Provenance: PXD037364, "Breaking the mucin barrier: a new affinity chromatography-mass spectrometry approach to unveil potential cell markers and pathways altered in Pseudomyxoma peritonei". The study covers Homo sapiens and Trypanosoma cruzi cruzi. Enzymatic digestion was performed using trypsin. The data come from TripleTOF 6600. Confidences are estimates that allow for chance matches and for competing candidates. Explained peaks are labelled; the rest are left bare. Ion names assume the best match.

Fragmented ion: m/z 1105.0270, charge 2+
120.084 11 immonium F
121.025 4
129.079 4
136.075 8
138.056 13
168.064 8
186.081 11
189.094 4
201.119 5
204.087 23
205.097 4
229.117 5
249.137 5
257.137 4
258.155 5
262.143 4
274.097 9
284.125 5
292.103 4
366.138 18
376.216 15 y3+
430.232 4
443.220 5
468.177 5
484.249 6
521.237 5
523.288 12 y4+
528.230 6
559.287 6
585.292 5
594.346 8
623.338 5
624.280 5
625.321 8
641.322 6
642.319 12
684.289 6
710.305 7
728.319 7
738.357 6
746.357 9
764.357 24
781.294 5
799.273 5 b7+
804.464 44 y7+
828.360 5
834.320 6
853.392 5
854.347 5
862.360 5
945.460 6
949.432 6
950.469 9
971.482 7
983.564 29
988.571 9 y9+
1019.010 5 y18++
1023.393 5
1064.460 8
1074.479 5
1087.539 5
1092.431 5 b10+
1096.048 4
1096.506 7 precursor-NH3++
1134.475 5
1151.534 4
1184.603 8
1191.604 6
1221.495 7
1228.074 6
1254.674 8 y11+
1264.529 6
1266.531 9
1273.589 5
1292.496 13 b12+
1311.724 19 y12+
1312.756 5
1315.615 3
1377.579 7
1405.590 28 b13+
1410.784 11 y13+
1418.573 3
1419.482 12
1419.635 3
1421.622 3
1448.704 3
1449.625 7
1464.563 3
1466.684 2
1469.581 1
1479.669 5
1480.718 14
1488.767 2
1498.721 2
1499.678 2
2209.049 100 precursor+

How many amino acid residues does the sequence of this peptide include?
20 residues long.

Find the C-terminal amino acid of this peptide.
Lysine, K.

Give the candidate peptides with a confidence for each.
1) GDTFSC[Carbamidomethyl]MVGHEALPLAFTQK, probability 0.99

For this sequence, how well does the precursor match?
Referenced to the computed m/z of 1105.0245, the error is +2.3 ppm.